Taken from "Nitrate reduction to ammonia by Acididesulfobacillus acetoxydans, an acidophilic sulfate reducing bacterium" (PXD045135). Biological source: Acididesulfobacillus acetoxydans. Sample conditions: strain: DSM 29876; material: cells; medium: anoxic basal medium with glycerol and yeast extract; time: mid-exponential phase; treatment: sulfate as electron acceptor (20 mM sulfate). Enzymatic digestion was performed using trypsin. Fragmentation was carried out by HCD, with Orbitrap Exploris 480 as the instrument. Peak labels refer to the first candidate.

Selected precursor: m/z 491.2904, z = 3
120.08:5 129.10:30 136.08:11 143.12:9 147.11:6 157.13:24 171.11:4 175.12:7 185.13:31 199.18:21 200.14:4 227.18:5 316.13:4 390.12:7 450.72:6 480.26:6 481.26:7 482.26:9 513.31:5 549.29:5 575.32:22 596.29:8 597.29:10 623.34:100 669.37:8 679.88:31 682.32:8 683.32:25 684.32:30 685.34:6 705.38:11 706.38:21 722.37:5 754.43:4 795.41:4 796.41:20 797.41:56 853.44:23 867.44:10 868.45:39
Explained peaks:
175.12 y1+ +R
669.37 y6+
513.31 y9++ +SRI
623.34 y11++ +GY
679.88 y12++ +L
227.18 b2+ +LL
199.18 a2+
136.08 imm(Y)
Best candidate: LLGYSRIPATQPR
Posterior probability: 90%
Other possibilities: none
PTMs: none
Precursor mass error: +12.7 ppm
Backbone bonds with an ion: 5 of 12
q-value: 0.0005
Organism: Acididesulfobacillus acetoxydans